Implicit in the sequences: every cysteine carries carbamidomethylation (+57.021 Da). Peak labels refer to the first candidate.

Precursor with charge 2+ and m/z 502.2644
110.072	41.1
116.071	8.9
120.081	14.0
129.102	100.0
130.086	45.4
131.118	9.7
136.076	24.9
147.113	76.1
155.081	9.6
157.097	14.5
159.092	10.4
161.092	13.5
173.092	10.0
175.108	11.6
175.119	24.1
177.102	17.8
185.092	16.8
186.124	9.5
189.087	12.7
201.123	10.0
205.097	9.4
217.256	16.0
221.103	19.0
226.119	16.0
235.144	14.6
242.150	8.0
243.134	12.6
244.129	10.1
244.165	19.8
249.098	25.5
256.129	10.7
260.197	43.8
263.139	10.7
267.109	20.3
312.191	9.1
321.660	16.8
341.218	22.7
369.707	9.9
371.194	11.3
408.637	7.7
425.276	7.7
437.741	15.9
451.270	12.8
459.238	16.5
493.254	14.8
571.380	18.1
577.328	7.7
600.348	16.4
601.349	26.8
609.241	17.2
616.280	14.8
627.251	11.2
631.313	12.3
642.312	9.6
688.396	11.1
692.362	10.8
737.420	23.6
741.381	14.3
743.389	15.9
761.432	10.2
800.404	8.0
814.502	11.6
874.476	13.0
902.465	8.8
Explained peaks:
ion	m/z
y1 +K	147.113
y2 +I	260.197
y6	737.420
y7 +H	874.476
y7^2+	437.741
b2 +EH	267.109
y1-H2O	129.102
y1-NH3	130.086
b2-H2O	249.098
b5-H2O	627.251
prec-H2O^2+	493.254
immonium H	110.072
immonium Y	136.076
Suggested sequence: EHYNTVIK
Reliability: high
Error: +0.8 ppm | Bond coverage: 4 of 7 | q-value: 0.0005 | Taxon: Phaffia rhodozyma | Neutral mass: 1002.514 Da | Stretches of unproven order: Y3-V6

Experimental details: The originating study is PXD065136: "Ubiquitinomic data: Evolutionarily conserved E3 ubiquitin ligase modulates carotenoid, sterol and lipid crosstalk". The origin of the sample is Phaffia rhodozyma. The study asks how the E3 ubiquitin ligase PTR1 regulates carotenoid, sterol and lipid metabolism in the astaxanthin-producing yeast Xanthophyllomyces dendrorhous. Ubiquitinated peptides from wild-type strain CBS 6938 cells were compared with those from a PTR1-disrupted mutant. Experimental condition: strain: CBS 6938; material: cells; time: 12 h culture; extract: K-ε-GG ubiquitin remnant peptide enrichment. Enzyme: trypsin. Instrument and fragmentation method: Q Exactive HF-X, HCD.